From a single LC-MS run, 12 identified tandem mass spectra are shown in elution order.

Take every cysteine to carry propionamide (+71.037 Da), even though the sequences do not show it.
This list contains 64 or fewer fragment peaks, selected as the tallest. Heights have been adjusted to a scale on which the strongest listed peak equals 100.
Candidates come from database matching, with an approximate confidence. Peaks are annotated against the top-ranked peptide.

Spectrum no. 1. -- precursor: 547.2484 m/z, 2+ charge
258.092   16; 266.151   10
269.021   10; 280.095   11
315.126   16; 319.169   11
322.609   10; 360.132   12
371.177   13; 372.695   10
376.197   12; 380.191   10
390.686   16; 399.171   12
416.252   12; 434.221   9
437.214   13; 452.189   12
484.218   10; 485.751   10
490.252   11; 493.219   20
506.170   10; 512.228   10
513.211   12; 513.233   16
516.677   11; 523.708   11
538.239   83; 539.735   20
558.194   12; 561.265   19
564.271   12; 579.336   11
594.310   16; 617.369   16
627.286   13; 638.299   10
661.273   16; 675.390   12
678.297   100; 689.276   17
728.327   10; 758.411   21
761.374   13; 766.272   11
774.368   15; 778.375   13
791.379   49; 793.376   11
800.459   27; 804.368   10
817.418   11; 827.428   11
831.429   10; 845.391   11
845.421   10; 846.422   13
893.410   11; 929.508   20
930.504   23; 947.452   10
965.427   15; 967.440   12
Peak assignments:
319.169 → y3 +SGR
493.219 → y4 +C
678.297 → y6 +NA
791.379 → y7 +L
965.427 → y8 +C
661.273 → y6-NH3
399.171 → b3-NH3
512.228 → b4-H2O
513.211 → b4-NH3
538.239 → parent-H2O++
360.132 → internal-NAC
Top hit: QCLNACSGR (99%)

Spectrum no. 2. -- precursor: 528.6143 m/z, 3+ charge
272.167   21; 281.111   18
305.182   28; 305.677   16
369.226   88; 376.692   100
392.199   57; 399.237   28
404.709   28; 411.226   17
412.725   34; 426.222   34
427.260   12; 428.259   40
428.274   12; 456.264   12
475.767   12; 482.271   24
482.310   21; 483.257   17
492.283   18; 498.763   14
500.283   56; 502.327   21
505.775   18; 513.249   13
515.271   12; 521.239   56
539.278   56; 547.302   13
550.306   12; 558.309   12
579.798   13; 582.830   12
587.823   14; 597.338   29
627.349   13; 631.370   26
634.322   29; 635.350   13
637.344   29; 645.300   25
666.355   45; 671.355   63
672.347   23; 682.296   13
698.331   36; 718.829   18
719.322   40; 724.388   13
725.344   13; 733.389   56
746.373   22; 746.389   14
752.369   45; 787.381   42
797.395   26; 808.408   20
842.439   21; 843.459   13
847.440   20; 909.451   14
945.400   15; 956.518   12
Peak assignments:
392.199 → y3 +CAK
521.239 → y4 +E
634.322 → y5 +I
733.389 → y6 +V
399.237 → b3 +RLE
500.283 → b4 +T
637.344 → b5 +H
752.369 → b6 +D
376.692 → b6++
426.222 → b7++ +V
482.271 → b4-H2O
483.257 → b4-NH3
587.823 → b10-H2O++
Top hit: RLETHDVVIECAK (99%)

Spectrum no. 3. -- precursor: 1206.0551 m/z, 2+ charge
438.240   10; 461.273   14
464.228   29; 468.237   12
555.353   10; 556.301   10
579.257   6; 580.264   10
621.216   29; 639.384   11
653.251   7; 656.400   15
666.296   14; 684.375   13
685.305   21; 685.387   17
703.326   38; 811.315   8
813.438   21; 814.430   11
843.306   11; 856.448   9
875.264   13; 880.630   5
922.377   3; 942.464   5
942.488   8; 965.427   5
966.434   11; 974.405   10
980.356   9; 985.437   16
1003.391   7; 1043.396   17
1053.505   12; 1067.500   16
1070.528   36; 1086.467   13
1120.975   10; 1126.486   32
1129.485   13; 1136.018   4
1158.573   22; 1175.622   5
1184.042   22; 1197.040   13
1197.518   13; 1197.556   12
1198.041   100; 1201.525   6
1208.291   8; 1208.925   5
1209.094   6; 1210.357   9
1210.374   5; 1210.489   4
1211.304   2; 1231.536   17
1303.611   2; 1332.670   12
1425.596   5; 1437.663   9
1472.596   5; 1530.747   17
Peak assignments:
464.228 → y3 +WMK
579.257 → y4 +D
666.296 → y5 +S
1126.486 → y10
985.437 → y17++
555.353 → b5
813.438 → b7 +EE
942.488 → b8 +E
1070.528 → b9 +Q
1530.747 → b14
1067.500 → b19++
1053.505 → b9-NH3
965.427 → b18-H2O++
1197.040 → parent-H2O++
1197.556 → parent-NH3++
Top hit: KIAELEEEQSQGSTTNSDWMK (99%)

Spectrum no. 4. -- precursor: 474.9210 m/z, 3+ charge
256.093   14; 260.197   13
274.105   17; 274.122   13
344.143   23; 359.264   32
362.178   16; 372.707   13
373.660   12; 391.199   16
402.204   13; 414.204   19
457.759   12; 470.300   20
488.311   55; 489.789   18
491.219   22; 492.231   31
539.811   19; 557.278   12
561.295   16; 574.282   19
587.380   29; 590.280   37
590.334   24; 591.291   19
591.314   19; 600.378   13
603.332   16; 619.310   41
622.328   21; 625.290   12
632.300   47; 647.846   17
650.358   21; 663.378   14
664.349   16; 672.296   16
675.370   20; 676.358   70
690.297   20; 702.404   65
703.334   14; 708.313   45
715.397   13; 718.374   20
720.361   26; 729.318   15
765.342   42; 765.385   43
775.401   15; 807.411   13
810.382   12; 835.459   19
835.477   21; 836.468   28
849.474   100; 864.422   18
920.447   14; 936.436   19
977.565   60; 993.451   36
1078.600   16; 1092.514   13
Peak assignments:
260.197 → y2 +LK
359.264 → y3 +V
488.311 → y4 +E
587.380 → y5 +V
702.404 → y6 +D
849.474 → y7 +F
977.565 → y8 +K
1078.600 → y9 +T
539.811 → y9++
590.334 → y10++ +T
647.846 → y11++ +D
676.358 → y12++ +G
574.282 → b6
470.300 → y4-H2O
703.334 → b7-H2O
256.093 → internal-GDT-H2O
274.105 → internal-GDT
344.143 → internal-DVE
391.199 → internal-KFD
Top hit: AGDTTKFDVEVLK (99%)

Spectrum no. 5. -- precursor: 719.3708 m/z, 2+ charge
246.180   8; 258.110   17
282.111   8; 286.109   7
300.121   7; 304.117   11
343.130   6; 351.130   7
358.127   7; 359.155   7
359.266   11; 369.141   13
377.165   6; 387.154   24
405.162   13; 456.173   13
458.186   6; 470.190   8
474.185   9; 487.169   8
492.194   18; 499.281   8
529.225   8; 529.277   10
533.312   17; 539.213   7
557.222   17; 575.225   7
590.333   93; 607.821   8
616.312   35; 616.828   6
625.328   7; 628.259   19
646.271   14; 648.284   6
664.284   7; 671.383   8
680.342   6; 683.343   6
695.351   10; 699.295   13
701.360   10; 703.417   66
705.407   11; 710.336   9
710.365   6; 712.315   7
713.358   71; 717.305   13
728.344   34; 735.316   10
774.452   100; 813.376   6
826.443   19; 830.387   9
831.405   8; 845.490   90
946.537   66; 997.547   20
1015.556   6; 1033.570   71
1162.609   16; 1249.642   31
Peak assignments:
246.180 → y2 +VK
359.266 → y3 +L
533.312 → y4 +C
590.333 → y5 +G
703.417 → y6 +L
774.452 → y7 +A
845.490 → y8 +A
946.537 → y9 +T
1033.570 → y10 +S
1162.609 → y11 +E
1249.642 → y12 +S
625.328 → y12++
405.162 → b4
492.194 → b5 +S
664.284 → b7 +TA
735.316 → b8 +A
1015.556 → y10-H2O
258.110 → b3-H2O
387.154 → b4-H2O
474.185 → b5-H2O
575.225 → b6-H2O
646.271 → b7-H2O
717.305 → b8-H2O
830.387 → b9-H2O
377.165 → a4
710.365 → parent-H2O++
Top hit: STSESTAALGCLVK (99%)

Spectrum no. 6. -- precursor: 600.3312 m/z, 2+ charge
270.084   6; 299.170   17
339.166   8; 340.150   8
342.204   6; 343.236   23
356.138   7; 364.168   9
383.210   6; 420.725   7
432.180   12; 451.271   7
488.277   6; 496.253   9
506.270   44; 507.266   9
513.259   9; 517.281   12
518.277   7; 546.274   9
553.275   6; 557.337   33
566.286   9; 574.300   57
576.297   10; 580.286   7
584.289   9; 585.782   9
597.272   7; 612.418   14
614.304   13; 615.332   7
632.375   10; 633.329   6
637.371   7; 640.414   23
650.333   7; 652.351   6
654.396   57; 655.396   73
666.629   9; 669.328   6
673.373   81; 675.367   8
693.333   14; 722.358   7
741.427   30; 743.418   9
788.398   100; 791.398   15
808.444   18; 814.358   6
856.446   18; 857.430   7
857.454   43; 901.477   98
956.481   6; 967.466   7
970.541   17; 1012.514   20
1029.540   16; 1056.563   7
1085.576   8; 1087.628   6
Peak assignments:
343.236 → y3 +PVK
517.281 → y4 +C
574.300 → y5 +G
673.373 → y6 +V
788.398 → y7 +D
901.477 → y8 +I
1029.540 → y9 +Q
299.170 → b3 +GLQ
857.430 → b8
1012.514 → y9-NH3
506.270 → y9-H2O++
Top hit: GLQIDVGCPVK (99%)
Probable second peptide in the scan: LDIDSPPITAR, charge 2, m/z 599.33; its peaks: b3 342.204, y5 557.337, y6 654.396, y7 741.427

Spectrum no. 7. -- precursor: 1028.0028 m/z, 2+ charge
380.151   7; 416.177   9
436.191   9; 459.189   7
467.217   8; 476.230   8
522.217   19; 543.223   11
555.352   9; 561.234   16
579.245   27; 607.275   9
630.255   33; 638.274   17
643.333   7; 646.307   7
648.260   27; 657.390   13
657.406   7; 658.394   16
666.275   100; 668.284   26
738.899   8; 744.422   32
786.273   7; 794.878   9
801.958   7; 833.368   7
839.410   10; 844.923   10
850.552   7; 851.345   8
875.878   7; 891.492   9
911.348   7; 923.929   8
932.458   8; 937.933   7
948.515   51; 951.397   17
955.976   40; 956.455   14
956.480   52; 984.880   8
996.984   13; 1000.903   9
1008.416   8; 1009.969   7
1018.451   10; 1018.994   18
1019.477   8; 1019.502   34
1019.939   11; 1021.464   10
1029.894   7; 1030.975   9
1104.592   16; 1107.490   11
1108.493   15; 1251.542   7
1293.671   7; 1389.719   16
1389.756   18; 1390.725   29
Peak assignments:
657.390 → y6
744.422 → y7 +S
891.492 → y8 +F
948.515 → y9 +G
1104.592 → y11 +GV
1389.719 → y14 +PST
738.899 → y15++ +S
955.976 → y19++
416.177 → b5
579.245 → b6 +Y
666.275 → b7 +S
951.397 → b10 +PST
1008.416 → b11 +G
1107.490 → b12 +V
561.234 → b6-H2O
648.260 → b7-H2O
638.274 → a7
1018.994 → parent-H2O++
1019.502 → parent-NH3++
522.217 → internal-PSSYS
956.480 → y19++ 13C
Top hit: GSPSSYSPSTGVGFSPTQALK (99%)

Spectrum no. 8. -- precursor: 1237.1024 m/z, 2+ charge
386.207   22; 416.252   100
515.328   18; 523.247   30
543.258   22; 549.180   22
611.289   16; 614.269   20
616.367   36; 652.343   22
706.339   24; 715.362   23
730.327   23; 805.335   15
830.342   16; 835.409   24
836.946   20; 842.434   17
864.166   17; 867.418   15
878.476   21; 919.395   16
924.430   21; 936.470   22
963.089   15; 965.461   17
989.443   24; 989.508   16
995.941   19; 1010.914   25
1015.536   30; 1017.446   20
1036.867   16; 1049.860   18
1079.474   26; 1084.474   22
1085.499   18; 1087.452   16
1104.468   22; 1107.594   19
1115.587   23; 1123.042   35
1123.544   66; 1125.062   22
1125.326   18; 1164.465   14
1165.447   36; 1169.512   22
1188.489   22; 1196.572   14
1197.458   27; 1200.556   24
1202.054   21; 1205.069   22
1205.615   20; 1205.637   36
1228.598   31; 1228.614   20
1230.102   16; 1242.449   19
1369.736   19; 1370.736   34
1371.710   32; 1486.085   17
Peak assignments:
416.252 → y4
515.328 → y5 +V
616.367 → y6 +T
1015.536 → y10
1369.736 → y14
1123.042 → y22++
989.443 → b9
1104.468 → b10 +D
1228.598 → parent-NH3++
543.258 → internal-PTCLG
1123.544 → y22++ 13C
Top hit: LDPTCLGM[Oxidation]ADPASVGNVETVPATK (90%)

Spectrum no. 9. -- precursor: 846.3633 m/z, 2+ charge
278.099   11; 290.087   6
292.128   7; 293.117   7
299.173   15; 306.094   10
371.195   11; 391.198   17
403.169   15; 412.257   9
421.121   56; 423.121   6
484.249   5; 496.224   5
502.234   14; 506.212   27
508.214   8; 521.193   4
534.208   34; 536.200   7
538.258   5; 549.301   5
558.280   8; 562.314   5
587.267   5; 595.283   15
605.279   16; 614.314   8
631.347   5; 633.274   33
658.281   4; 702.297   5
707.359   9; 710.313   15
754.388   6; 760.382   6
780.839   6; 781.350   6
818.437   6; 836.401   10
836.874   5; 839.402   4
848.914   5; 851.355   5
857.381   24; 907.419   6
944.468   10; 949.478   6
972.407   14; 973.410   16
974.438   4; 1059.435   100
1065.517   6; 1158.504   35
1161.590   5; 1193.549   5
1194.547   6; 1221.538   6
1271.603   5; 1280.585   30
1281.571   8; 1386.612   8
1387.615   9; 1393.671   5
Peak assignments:
391.198 → y3 +SER
538.258 → y4 +F
595.283 → y5 +G
710.313 → y6 +D
857.381 → y7 +F
972.407 → y8 +D
1059.435 → y9 +S
1158.504 → y10 +V
1271.603 → y11 +L
1386.612 → y12 +D
780.839 → y13++ +C
306.094 → b2 +MC
421.121 → b3 +D
534.208 → b4 +L
633.274 → b5 +V
702.297 → b6-H2O
278.099 → a2
506.212 → a4
605.279 → a5
292.128 → internal-GFS
502.234 → internal-CDLV
973.410 → y8 13C
1387.615 → y12 13C
Top hit: MCDLVSDFDGFSER (99%)

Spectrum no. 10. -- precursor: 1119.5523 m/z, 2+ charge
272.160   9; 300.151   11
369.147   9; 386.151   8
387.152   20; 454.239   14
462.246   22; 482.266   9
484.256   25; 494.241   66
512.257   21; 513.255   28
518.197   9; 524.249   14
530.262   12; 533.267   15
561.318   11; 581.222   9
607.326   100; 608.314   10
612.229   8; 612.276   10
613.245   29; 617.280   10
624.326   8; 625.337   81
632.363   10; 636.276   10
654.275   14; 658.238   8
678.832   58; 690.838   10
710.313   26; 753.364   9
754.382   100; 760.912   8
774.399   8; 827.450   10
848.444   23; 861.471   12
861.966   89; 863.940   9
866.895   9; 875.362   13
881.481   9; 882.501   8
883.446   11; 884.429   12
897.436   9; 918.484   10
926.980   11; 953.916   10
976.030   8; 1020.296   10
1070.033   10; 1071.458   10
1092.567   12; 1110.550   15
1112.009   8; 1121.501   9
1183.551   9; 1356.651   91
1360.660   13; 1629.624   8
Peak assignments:
462.246 → y3 +CLR
561.318 → y4 +V
632.363 → y5 +A
918.484 → y9
1356.651 → y13
678.832 → y13++
863.940 → y16++ +LEQ
512.257 → b4
625.337 → b5 +L
754.382 → b6 +E
494.241 → b4-H2O
607.326 → b5-H2O
608.314 → b5-NH3
484.256 → a4
1110.550 → parent-H2O++
530.262 → internal-WTLE
Top hit: [Gln->pyro-Glu]-QIWTLEQPPDEAGSAAVCLR (90%)

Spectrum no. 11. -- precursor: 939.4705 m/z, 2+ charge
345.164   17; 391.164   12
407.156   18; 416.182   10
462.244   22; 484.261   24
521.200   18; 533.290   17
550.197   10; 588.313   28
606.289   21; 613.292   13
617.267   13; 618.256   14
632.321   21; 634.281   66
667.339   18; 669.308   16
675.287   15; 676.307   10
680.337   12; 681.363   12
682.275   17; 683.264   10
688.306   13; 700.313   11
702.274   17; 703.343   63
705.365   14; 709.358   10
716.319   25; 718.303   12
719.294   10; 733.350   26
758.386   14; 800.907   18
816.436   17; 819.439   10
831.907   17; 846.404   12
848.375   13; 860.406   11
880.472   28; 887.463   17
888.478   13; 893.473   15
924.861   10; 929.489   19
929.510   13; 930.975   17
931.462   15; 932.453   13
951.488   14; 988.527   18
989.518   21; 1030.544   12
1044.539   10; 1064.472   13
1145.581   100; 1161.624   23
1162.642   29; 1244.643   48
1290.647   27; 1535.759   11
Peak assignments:
588.313 → y5
703.343 → y6 +D
816.436 → y7 +L
929.510 → y8 +L
1030.544 → y9 +T
1145.581 → y10 +D
1244.643 → y11 +V
800.907 → y14++ +ENL
407.156 → b3 +NYE
521.200 → b4 +N
634.281 → b5 +L
733.350 → b6 +V
848.375 → b7 +D
617.267 → b5-NH3
716.319 → b6-NH3
606.289 → a5
Top hit: NYENLVDTLLDGVEQR (99%)

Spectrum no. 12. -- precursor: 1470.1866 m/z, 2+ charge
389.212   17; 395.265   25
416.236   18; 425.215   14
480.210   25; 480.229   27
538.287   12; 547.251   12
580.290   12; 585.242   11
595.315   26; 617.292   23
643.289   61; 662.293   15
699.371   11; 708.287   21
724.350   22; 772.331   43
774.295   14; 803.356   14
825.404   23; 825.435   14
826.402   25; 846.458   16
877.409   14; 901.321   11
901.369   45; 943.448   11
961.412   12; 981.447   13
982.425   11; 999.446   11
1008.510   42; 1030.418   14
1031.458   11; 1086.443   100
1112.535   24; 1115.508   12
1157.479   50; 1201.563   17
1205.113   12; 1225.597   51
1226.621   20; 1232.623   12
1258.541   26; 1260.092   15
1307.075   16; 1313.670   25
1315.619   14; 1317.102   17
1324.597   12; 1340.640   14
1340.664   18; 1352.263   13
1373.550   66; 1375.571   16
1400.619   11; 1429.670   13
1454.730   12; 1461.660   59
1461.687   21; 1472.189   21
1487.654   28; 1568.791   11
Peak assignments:
480.229 → y4
643.289 → y5 +Y
772.331 → y6 +E
901.369 → y7 +E
1086.443 → y9 +GQ
1157.479 → y10 +A
1258.541 → y11 +T
1373.550 → y12 +D
1201.563 → y21++
1315.619 → y23++ +ID
538.287 → b5
595.315 → b6 +G
724.350 → b7 +E
825.404 → b8 +T
999.446 → b9 +C
1112.535 → b10 +L
1225.597 → b11 +L
1340.640 → b12 +D
1307.075 → y23-NH3++
981.447 → b9-H2O
982.425 → b9-NH3
1461.660 → parent-NH3++
Top hit: [Gln->pyro-Glu]-QVVIDGETCLLDILDTAGQEEYSAM[Oxidation]R (99%)

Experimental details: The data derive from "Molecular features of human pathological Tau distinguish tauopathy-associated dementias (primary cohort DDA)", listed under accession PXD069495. The sample was sourced from Homo sapiens. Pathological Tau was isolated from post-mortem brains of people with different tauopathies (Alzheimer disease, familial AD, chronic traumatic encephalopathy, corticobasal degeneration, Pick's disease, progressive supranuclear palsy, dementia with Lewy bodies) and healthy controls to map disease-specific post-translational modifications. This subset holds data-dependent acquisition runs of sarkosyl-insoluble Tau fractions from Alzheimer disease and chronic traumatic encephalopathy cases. The sample: material: cerebral cortex; clinical group: chronic traumatic encephalopathy; extract: sarkosyl-insoluble fraction. Cleaved with trypsin. Measured on timsTOF Pro.